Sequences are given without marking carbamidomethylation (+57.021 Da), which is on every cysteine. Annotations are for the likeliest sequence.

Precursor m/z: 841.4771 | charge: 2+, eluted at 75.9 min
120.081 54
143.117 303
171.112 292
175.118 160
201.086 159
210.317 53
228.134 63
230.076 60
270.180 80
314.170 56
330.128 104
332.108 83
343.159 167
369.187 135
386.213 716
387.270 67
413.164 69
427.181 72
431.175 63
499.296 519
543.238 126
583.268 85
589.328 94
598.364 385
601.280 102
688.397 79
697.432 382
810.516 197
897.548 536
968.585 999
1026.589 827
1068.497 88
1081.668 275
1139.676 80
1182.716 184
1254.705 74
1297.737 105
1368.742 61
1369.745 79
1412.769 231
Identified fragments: 175.118 is y1 | 386.213 is y3 | 499.296 is y4 | 598.364 is y5 | 697.432 is y6 | 810.516 is y7 | 897.548 is y8 | 968.585 is y9 | 1081.668 is y10 | 1182.716 is y11 | 1297.737 is y12 | 1412.769 is y13 | 171.112 is b2 | 270.180 is b3 | 601.280 is b6 | 369.187 is y3-NH3 | 583.268 is b6-H2O | 143.117 is a2 | 330.128 is internal VDD | 332.108 is internal DDT | 431.175 is internal VDDT
Interpretation: GIVDDTIASLVVLPNR
Confidence in the match: 99%
Monoisotopic mass: 1680.9410 Da | Bonds covered: 13 of 15 | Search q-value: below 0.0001 | Observed mass: 1680.940 Da

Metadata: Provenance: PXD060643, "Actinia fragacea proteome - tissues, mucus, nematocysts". Organism of origin: Actinia fragacea. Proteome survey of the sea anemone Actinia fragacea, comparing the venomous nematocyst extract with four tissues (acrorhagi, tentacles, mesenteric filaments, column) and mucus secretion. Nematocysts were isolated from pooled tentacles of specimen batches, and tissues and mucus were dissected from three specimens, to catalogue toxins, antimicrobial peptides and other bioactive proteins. The sample: material: nematocysts; extract: SDT buffer protein extract, trypsin digest. Proteolytic enzyme: trypsin. Source instrument: Q Exactive HF.